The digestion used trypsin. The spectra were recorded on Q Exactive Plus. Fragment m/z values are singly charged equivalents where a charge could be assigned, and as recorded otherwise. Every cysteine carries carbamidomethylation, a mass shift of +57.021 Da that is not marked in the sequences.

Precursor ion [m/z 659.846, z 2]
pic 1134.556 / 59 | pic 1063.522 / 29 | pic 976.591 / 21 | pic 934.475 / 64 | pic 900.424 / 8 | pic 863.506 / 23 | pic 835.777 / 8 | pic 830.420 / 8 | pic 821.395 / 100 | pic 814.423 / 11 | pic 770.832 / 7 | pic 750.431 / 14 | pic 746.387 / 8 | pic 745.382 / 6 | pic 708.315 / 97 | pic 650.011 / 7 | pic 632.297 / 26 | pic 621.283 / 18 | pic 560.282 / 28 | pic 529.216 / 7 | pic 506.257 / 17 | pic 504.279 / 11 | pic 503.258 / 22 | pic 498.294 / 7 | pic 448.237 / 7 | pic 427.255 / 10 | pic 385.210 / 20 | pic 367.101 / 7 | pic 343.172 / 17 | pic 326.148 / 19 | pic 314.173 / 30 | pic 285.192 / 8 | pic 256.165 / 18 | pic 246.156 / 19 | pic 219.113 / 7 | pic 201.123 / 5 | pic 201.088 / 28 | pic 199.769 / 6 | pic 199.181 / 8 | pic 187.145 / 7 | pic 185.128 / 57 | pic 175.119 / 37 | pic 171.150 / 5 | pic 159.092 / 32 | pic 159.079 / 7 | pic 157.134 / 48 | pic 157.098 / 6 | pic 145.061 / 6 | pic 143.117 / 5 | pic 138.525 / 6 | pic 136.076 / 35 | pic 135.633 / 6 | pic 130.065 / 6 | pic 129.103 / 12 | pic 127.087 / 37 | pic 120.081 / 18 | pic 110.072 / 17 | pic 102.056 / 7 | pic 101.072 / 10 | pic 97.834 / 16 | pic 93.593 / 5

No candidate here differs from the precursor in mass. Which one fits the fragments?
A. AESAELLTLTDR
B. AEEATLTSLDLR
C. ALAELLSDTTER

Candidate C. The b and y ions that match come to 3 for A, 2 for B and 12 for C.

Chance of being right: 99%
Peak labels:
821.395  y7
708.315  y6
934.475  y8
1134.556  y10
185.128  b2
157.134  a2
175.119  y1
314.173  internal LAE
1063.522  y9
201.088  internal AE
385.210  b4
621.283  y5
256.165  b3
506.257  y4
427.255  internal LAEL
102.056  Imm-E
498.294  b5
201.123  internal LS